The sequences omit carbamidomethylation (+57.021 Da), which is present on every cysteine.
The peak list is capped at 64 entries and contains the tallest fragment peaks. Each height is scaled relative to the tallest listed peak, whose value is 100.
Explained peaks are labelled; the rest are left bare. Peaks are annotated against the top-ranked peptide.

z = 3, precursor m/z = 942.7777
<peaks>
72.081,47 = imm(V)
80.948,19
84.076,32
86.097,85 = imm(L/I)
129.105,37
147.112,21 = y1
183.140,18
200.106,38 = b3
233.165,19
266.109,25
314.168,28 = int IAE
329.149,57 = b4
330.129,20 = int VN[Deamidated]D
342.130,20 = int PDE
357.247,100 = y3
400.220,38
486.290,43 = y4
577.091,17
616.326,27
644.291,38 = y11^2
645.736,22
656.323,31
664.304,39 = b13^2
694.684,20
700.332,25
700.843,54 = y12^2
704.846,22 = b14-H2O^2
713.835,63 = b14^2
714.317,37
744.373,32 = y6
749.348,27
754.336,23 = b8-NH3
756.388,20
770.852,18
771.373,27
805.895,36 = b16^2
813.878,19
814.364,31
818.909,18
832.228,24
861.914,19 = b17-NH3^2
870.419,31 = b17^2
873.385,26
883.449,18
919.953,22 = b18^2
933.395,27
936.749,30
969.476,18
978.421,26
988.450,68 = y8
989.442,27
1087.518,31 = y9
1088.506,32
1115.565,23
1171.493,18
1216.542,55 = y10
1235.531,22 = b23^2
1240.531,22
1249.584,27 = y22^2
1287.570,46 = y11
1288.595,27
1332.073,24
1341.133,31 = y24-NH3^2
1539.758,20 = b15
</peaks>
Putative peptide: AGAEVN[Deamidated]DIKSPDEVIAEVDEEEEPIK, moderate, 80% or another sequence or form, very weak, 20%
Precursor neutral mass: 2825.311 Da

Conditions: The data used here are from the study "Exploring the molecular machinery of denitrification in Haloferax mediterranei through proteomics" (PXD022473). The biological source of the sample is Haloferax mediterranei ATCC 33500. Sample conditions: strain: R-4 (ATCC 33500); material: membrane fraction (detergent micelles); genotype: wild type; treatment: anaerobic with 50 mM nitrate (denitrifying); time: 6 days anaerobic incubation; medium: 20% salt water with 0.5% yeast extract; extract: Triton X-100 solubilised membrane proteins; method: reversed-phase peptide LC, positive ESI QTOF, Auto MS/MS. Digestion enzyme: trypsin. Ion dissociation was performed by CID.